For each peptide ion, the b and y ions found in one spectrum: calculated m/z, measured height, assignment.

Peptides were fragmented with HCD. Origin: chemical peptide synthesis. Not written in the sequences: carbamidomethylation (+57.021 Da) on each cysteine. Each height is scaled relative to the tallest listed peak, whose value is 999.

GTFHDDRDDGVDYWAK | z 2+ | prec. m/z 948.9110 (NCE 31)
mz[147.1128] = 109 y1,
mz[218.1499] = 347 y2,
mz[404.2292] = 257 y3,
mz[558.2307] = 80 b5,
mz[567.2925] = 518 y4,
mz[665.7684] = 999 b12²⁺,
mz[673.2576] = 97 b6,
mz[747.3000] = 982 b13²⁺,
mz[796.3422] = 93 y13²⁺,
mz[838.4094] = 272 y7,
mz[840.3397] = 627 b14²⁺,
mz[869.8764] = 122 y14²⁺,
mz[875.8582] = 872 b15²⁺,
mz[944.3857] = 110 b8,
mz[953.4363] = 82 y8,
mz[1059.4126] = 335 b9,
mz[1215.5026] = 93 b11,
mz[1224.5643] = 79 y10,
mz[1330.5294] = 691 b12,
mz[1493.5928] = 394 b13,
mz[1679.6721] = 105 b14

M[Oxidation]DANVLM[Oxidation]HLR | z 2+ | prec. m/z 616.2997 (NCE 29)
mz[175.1190] = 325 y1,
mz[263.0696] = 691 b2,
mz[288.2030] = 182 y2,
mz[334.1067] = 445 b3,
mz[425.2619] = 351 y3,
mz[448.1497] = 296 b4,
mz[449.7500] = 53 y7²⁺,
mz[485.2686] = 404 y8²⁺,
mz[542.7820] = 129 y9²⁺,
mz[547.2181] = 296 b5,
mz[572.2973] = 407 y4,
mz[685.3814] = 999 y5,
mz[784.4498] = 380 y6,
mz[898.4927] = 637 y7,
mz[969.5298] = 276 y8,
mz[1084.5568] = 145 y9

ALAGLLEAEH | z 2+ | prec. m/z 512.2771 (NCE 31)
mz[156.0768] = 551 y1,
mz[185.1284] = 999 b2,
mz[256.1656] = 138 b3,
mz[285.1194] = 205 y2,
mz[299.6452] = 19 y5²⁺,
mz[313.1870] = 233 b4,
mz[356.1565] = 263 y3,
mz[384.6980] = 10 y7²⁺,
mz[420.2165] = 34 y8²⁺,
mz[426.2711] = 100 b5,
mz[476.7585] = 18 y9²⁺,
mz[485.1991] = 376 y4,
mz[539.3552] = 15 b6,
mz[598.2831] = 603 y5,
mz[711.3672] = 140 y6,
mz[768.3887] = 559 y7,
mz[839.4258] = 959 y8,
mz[952.5098] = 14 y9

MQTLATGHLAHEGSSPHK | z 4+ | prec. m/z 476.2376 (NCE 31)
mz[147.1128] = 129 y1,
mz[260.1064] = 294 b2,
mz[284.1717] = 52 y2,
mz[306.6586] = 24 y6²⁺,
mz[361.1540] = 66 b3,
mz[371.1799] = 14 y7²⁺,
mz[381.2245] = 134 y3,
mz[400.5354] = 32 y11³⁺,
mz[419.5425] = 43 y12³⁺,
mz[439.7094] = 119 y8²⁺,
mz[453.2251] = 83 y13³⁺,
mz[468.2565] = 35 y4,
mz[475.2279] = 62 y9²⁺,
mz[476.9041] = 178 y14³⁺,
mz[477.2473] = 118 b9²⁺,
mz[514.5988] = 83 y15³⁺,
mz[531.7700] = 96 y10²⁺,
mz[545.2752] = 10 b5,
mz[548.2814] = 184 y16³⁺,
mz[555.2885] = 53 y5,
mz[581.2953] = 11 b11²⁺,
mz[590.9676] = 34 y17³⁺,
mz[600.2994] = 141 y11²⁺,
mz[612.3100] = 250 y6,
mz[628.8102] = 292 y12²⁺,
mz[679.3340] = 467 y13²⁺,
mz[714.8525] = 999 y14²⁺,
mz[741.3526] = 168 y7,
mz[771.3946] = 166 y15²⁺,
mz[821.9185] = 47 y16²⁺,
mz[878.4115] = 119 y8,
mz[878.4152] = 119 b17²⁺,
mz[949.4486] = 125 y9,
mz[1024.5244] = 9 b10,
mz[1062.5327] = 48 y10

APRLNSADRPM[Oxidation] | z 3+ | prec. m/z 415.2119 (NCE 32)
mz[166.0532] = 251 y1,
mz[169.0972] = 27 b2,
mz[263.1060] = 272 y2,
mz[276.6663] = 40 b5²⁺,
mz[303.1392] = 19 y5²⁺,
mz[320.1823] = 47 b6²⁺,
mz[325.1983] = 82 b3,
mz[419.2071] = 193 y3,
mz[438.2823] = 62 b4,
mz[534.2341] = 999 y4,
mz[538.2693] = 110 y9²⁺,
mz[552.3253] = 257 b5,
mz[586.7957] = 525 y10²⁺,
mz[605.2712] = 282 y5,
mz[639.3573] = 176 b6,
mz[692.3032] = 142 y6,
mz[806.3461] = 29 y7,
mz[919.4302] = 20 y8

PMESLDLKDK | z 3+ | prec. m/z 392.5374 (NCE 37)
mz[147.1128] = 360 y1,
mz[229.1005] = 551 b2,
mz[252.1630] = 204 y4²⁺,
mz[262.1397] = 999 y2,
mz[309.6765] = 13 y5²⁺,
mz[358.1431] = 359 b3,
mz[390.2347] = 755 y3,
mz[409.7346] = 11 y7²⁺,
mz[445.1751] = 339 b4,
mz[503.3188] = 384 y4,
mz[618.3457] = 264 y5,
mz[731.4298] = 50 y6,
mz[818.4618] = 135 y7,
mz[947.5044] = 52 y8

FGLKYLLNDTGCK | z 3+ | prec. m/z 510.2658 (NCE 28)
mz[147.1128] = 148 y1,
mz[205.0972] = 167 b2,
mz[307.1435] = 49 y2,
mz[318.1812] = 62 b3,
mz[347.6449] = 98 y6²⁺,
mz[361.7154] = 75 b6²⁺,
mz[364.1649] = 251 y3,
mz[418.2574] = 108 b7²⁺,
mz[465.2126] = 460 y4,
mz[532.7924] = 57 b9²⁺,
mz[580.2396] = 553 y5,
mz[609.3395] = 157 b5,
mz[662.8501] = 175 y11²⁺,
mz[691.3608] = 520 y12²⁺,
mz[694.2825] = 999 y6,
mz[722.4236] = 763 b6,
mz[807.3665] = 155 y7,
mz[835.5076] = 227 b7,
mz[1083.5139] = 79 y9

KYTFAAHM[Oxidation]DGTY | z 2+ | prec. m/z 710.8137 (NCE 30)
mz[182.0812] = 704 y1,
mz[283.1288] = 427 y2,
mz[292.1656] = 764 b2,
mz[393.2133] = 361 b3,
mz[410.2110] = 265 b7²⁺,
mz[541.2422] = 414 b9²⁺,
mz[569.7529] = 534 b10²⁺,
mz[620.2768] = 781 b11²⁺,
mz[682.3559] = 366 b6,
mz[739.2715] = 880 y6,
mz[810.3087] = 367 y7,
mz[819.4148] = 334 b7,
mz[881.3458] = 474 y8,
mz[966.4502] = 270 b8,
mz[1028.4142] = 508 y9,
mz[1129.4619] = 999 y10,
mz[1292.5253] = 390 y11